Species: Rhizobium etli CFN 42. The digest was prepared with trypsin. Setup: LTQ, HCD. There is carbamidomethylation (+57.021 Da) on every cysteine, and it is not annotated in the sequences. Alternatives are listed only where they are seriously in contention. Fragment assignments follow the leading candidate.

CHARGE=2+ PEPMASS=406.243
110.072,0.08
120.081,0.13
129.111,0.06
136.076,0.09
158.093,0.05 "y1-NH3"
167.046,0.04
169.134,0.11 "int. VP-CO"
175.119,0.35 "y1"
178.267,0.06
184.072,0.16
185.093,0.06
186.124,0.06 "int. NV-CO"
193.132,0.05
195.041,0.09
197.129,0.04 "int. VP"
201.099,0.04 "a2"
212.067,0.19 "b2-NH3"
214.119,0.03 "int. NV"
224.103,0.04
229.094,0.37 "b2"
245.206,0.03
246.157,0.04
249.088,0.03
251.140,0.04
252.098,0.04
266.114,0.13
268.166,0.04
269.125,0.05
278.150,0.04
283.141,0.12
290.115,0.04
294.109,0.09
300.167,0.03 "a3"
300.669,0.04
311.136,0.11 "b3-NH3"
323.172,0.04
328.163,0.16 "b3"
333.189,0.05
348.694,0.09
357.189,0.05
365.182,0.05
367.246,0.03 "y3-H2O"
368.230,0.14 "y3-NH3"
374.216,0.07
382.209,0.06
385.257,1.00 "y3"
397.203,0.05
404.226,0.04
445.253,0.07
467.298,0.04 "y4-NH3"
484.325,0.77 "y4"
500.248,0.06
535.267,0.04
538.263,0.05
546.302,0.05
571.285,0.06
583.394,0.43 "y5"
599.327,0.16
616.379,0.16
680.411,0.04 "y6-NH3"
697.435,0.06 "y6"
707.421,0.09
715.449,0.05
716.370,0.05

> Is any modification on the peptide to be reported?
No, nothing to report.

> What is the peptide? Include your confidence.
#1 NNVVPLR (99%)
Apparently also in the isolation window: IRDDAIMATGR (3+), giving y3 at 333.189, y4 at 404.226, b4 at 500.248, y5 at 535.267, b5 at 571.285